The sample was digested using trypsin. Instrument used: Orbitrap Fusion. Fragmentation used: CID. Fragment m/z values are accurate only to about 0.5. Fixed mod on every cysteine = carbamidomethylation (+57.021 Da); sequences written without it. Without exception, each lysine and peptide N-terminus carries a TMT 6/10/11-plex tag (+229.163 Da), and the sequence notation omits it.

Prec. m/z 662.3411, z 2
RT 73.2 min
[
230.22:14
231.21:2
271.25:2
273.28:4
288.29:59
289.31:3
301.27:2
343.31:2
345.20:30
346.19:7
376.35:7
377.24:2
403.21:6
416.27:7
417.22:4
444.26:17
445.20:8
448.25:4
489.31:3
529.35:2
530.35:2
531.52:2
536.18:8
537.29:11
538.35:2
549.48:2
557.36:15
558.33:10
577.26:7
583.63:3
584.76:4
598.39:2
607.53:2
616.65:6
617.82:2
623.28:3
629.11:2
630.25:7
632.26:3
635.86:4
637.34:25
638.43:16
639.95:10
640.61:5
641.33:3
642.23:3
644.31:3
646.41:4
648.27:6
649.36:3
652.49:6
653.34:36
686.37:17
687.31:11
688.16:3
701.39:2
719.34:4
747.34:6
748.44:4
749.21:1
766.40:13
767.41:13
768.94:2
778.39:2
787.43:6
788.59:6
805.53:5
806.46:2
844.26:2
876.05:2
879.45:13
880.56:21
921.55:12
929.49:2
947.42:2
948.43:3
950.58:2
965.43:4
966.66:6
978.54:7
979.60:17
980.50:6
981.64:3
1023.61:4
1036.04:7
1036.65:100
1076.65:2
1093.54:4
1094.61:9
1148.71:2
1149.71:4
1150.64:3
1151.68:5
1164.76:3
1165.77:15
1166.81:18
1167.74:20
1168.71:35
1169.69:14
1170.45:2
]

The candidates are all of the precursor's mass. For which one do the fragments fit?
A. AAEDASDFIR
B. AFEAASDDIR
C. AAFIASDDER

Option B: AFEAASDDIR. The b and y ions that match come to 8 for A, 14 for B and 7 for C.

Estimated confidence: 0.99
Peak labels: y2-NH3 271.25; a1 273.28; y2 288.29; b1 301.27; y3 403.21; b2 448.25; b3 577.26; parent-H2O 2+ 653.34; b5-H2O 701.39; b5 719.34; y7 747.34; y7 isotope 748.44; b7 921.55; y9 1023.61; b8 1036.65; b9 1149.71; b9 isotope 1150.64